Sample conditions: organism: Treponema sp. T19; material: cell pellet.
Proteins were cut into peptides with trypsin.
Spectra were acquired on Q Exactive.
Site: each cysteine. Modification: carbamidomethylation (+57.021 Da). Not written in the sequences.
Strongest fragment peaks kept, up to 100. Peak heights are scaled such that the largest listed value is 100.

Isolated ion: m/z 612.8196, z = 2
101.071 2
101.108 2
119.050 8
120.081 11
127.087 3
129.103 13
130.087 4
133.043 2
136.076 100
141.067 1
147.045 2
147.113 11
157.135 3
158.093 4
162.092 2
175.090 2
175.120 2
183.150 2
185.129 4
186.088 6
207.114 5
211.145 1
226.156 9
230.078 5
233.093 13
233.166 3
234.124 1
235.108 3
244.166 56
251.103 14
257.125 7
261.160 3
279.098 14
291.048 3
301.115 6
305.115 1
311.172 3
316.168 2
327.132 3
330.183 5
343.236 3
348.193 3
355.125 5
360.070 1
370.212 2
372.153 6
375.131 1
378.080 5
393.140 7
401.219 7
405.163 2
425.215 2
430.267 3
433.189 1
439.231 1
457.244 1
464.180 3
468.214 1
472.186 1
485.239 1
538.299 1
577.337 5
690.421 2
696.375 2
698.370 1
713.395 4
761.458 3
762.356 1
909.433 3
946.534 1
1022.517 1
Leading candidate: YDNAALFSVPK (prob. 99%)
Mods: none
Formula: C57H85N13O17
Theoretical neutral mass: 1223.6186 Da
Mass error: +4.9 ppm
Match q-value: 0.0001
Observed mass: 1223.625 Da
Residues whose order the peaks leave open: Y1-D2
Peak assignments: 101.108 -> Imm-K, 120.081 -> Imm-F, 129.103 -> y1-H2O, 130.087 -> y1-NH3, 136.076 -> Imm-Y, 147.113 -> y1, 157.135 -> int. AL-CO, 158.093 -> int. NA-CO, 185.129 -> int. AL, 186.088 -> int. NA, 207.114 -> int. FS-CO, 226.156 -> y2-H2O, 230.078 -> int. DN, 233.166 -> int. LF-CO, 235.108 -> int. FS, 244.166 -> y2, 251.103 -> a2, 257.125 -> int. NAA, 261.160 -> int. LF, 279.098 -> b2, 301.115 -> int. DNA, 330.183 -> int. LFS-H2O, 343.236 -> y3, 348.193 -> int. LFS, 370.212 -> int. NAAL, 372.153 -> int. DNAA, 375.131 -> b3-H2O, 393.140 -> b3, 430.267 -> y4, 464.180 -> b4, 577.337 -> y5, 690.421 -> y6, 761.458 -> y7, 946.534 -> y9